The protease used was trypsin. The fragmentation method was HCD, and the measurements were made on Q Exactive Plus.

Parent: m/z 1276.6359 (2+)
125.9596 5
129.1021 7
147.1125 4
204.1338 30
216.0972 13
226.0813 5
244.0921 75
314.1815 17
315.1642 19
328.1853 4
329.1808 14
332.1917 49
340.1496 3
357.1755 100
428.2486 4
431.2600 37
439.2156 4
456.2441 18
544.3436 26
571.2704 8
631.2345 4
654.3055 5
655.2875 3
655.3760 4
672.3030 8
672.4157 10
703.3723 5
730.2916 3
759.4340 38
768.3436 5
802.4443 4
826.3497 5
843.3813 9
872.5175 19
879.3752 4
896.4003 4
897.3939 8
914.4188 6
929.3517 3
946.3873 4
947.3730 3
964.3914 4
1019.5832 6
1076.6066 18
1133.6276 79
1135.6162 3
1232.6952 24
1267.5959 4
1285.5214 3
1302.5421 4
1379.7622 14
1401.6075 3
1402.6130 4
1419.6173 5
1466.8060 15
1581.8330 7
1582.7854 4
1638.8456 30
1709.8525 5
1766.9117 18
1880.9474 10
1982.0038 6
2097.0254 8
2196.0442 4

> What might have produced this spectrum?
NEIVDTNGAGDSFVGGFLSQLVQGK
Probability correct: 99%

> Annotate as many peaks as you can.
147.1125 y1, 204.1338 y2, 332.1917 y3, 431.2600 y4, 544.3436 y5, 759.4340 y7, 872.5175 y8, 1019.5832 y9, 1076.6066 y10, 1133.6276 y11, 1232.6952 y12, 1379.7622 y13, 1466.8060 y14, 1581.8330 y15, 1638.8456 y16, 1766.9117 y18, 1880.9474 y19, 1982.0038 y20, 2097.0254 y21, 244.0921 b2, 357.1755 b3, 456.2441 b4, 571.2704 b5, 843.3813 b8, 914.4188 b9, 129.1021 y1-18, 314.1815 y3-18, 315.1642 y3-17, 655.3760 y6-17, 226.0813 b2-18, 340.1496 b3-17, 439.2156 b4-17, 654.3055 b6-18, 655.2875 b6-17, 768.3436 b7-18, 826.3497 b8-17, 896.4003 b9-18, 897.3939 b9-17, 1402.6130 b14-17, 216.0972 a2, 329.1808 a3, 428.2486 a4, 328.1853 int. IVD

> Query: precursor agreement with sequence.
The mass error is +0.7 ppm, as the calculated m/z is 1276.6350.

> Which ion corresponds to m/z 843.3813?
m/z 843.3813, ion b8, the first 8 residues (NEIVDTNG), charge 1+.

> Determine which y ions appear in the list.
y1, y2, y3, y4, y5, y7, y8, y9, y10, y11, y12, y13, y14, y15, y16, y18, y19, y20 and y21.